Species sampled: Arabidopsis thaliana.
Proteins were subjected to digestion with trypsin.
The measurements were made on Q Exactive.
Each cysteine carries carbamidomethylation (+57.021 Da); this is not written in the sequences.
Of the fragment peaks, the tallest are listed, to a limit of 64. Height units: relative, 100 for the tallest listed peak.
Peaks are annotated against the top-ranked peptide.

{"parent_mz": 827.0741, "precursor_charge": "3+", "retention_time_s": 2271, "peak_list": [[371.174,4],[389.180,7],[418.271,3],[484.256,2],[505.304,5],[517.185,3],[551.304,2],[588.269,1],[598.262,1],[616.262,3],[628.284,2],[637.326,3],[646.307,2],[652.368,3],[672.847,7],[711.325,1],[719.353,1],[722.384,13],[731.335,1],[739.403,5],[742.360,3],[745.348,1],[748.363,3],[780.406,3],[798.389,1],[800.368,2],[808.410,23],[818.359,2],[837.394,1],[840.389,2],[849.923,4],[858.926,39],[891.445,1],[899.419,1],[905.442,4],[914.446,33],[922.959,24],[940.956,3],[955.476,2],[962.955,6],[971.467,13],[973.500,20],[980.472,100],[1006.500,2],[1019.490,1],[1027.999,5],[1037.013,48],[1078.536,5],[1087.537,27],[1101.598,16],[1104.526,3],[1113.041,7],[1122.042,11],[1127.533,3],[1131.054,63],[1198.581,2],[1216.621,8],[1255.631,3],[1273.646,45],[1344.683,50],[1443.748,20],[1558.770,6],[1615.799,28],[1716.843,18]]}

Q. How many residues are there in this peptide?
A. 24 residues in total.

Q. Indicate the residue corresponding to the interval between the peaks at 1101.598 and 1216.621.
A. The spacing comes out at 115.023. That corresponds to aspartate (D), residue mass 115.027.

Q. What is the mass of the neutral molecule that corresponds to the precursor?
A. The m/z less the proton mass (1.00728), all multiplied by 3, is 2478.200 Da.

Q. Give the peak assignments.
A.
418.27	y4
505.30	y5
652.37	y6
739.40	y7
973.50	y9
1101.60	y10
551.30	y10++
1216.62	y11
1273.65	y12
637.33	y12++
1344.68	y13
672.85	y13++
1443.75	y14
722.38	y14++
1558.77	y15
1615.80	y16
808.41	y16++
1716.84	y17
858.93	y17++
922.96	y18++
980.47	y19++
1037.01	y20++
1087.54	y21++
1131.05	y22++
1255.63	y12-H2O
849.92	y17-H2O++
914.45	y18-NH3++
971.47	y19-H2O++
1028.00	y20-H2O++
1078.54	y21-H2O++
1122.04	y22-H2O++
389.18	b4-H2O
745.35	b7-H2O

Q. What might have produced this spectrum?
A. AFSTLDQTGDVAGDKFSSFSTGLK (99%)

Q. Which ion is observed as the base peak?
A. m/z 980.472 is assigned as y19++, that is, the last 19 residues (DQTGDVAGDKFSSFSTGLK), charge 2+.

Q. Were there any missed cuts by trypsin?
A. Uncut after K15; total 1.

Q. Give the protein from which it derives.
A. (thale cress) hypothetical protein (AT9943_LOCUS14067, A0A7G2ESL0), residues 222 to 245 (shared; other genes: 4).